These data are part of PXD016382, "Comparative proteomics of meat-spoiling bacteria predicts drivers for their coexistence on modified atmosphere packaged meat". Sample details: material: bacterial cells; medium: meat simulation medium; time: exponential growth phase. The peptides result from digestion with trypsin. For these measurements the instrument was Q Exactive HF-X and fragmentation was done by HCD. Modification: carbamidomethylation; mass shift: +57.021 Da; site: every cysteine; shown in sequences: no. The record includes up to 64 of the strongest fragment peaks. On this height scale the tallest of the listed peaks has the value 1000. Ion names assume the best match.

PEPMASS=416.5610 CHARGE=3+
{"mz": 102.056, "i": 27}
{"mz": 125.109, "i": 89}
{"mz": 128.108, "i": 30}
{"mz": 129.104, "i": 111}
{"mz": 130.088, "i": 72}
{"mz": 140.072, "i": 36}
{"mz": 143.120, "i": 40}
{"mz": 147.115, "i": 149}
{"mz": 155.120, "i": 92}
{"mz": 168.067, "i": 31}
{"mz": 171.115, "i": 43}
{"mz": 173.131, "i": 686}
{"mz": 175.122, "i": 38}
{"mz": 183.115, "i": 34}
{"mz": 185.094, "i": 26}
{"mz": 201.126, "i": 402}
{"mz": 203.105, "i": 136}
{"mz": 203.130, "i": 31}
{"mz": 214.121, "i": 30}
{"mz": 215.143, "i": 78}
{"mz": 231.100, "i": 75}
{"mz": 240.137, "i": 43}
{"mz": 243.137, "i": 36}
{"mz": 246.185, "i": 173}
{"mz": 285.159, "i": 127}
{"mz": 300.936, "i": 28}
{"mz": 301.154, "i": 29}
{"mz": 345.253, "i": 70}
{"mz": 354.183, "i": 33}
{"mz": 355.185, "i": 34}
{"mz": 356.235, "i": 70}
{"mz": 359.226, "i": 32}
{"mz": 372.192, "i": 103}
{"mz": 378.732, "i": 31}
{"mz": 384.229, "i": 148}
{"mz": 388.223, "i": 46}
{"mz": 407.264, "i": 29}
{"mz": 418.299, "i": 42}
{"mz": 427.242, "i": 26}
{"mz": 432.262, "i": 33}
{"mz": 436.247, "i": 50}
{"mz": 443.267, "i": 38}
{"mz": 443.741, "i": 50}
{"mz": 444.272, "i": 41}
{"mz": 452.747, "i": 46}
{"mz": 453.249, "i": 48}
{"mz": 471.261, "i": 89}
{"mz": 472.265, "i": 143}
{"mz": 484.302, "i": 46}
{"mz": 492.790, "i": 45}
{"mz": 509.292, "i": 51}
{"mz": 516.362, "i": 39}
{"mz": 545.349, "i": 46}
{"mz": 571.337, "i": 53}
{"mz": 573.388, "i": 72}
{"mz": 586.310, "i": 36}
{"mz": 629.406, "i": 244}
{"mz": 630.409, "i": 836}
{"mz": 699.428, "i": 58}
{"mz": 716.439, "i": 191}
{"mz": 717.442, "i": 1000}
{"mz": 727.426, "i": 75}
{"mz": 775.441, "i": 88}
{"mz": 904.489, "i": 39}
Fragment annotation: 175.122 (y1 +R), 432.262 (y3 +KE), 545.349 (y4 +L), 775.441 (y6 +TE), 388.223 (y6²⁺), 904.489 (y7 +E), 452.747 (y7²⁺), 509.292 (y8²⁺ +I), 231.100 (b2 +TE), 443.741 (y7-H2O²⁺), 203.105 (a2), 102.056 (immonium E), 453.249 (y7²⁺+i)
Call: TEIETELKER
ID confidence: 90%
Next best: none
Modified residues: none
Elemental formula: C52H90N14O21
Theoretical neutral mass: 1246.6405 Da
Cleavages seen: 6 of 9
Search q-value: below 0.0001
From protein: Ribonuclease Y (rny, A0AAW8RCZ2)
Protein positions: 70-79
Residues whose order the peaks leave open: T1-E2, T5-E6, K8-E9